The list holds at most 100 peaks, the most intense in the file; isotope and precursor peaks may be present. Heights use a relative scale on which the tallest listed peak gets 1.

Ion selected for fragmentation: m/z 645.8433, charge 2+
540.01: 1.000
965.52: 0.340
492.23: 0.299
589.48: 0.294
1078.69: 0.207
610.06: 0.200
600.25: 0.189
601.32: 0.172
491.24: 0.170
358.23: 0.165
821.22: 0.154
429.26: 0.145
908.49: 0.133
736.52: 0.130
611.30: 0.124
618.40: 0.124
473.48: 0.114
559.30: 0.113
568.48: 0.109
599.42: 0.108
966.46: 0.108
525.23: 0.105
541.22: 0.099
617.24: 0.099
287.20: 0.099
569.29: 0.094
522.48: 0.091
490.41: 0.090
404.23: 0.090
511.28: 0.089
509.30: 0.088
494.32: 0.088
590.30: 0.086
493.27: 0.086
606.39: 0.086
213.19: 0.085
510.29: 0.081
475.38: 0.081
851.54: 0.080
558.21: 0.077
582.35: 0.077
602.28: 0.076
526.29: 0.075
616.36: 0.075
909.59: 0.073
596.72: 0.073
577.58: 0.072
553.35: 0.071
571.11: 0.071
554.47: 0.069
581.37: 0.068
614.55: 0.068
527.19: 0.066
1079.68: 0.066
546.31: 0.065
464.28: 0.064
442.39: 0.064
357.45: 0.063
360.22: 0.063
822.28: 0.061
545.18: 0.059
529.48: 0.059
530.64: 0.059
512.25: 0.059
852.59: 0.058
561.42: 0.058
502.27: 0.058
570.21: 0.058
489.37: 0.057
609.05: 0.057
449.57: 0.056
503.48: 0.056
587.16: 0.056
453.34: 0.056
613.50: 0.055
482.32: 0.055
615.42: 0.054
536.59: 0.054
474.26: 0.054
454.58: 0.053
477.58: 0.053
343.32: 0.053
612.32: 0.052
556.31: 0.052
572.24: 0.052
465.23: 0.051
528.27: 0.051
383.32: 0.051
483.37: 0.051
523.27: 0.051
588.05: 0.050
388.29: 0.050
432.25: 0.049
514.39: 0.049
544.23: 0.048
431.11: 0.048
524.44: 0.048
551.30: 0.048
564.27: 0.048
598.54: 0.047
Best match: VIIGGDFNATQR [very strong, 99%]
Theoretical neutral mass: 1289.6728 Da
Intensity explained: 29%
Bond coverage: 8 of 11
From protein: Eukaryotic translation initiation factor 3 subunit (TCDM_06133, V5BLM5)
Residues: 188-199
Taxon: Trypanosoma cruzi
Stretches of unproven order: V1-I2, T10-R12
Fragment matches:
b2 213.19
b4 383.32
y3 404.23
y4 475.38
y10²⁺ 540.01
y5 589.48
y5+i 590.30
y6 736.52
y7 851.54
y8 908.49
y8+i 909.59
y9 965.52
y9+i 966.46
y10 1078.69
y10+i 1079.68

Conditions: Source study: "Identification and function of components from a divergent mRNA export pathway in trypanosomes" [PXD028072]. In terms of species, the sample is from Trypanosoma cruzi Dm28c. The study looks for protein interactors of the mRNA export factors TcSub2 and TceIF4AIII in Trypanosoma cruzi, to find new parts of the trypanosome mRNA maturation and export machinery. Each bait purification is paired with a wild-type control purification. Recorded for this sample: strain: Dm28c; genotype: wild type. The peptides come from proteins digested with trypsin. Mass spectrometer used: LTQ Orbitrap XL ETD. Low-resolution MS/MS; allow 0.5 m/z on fragment masses.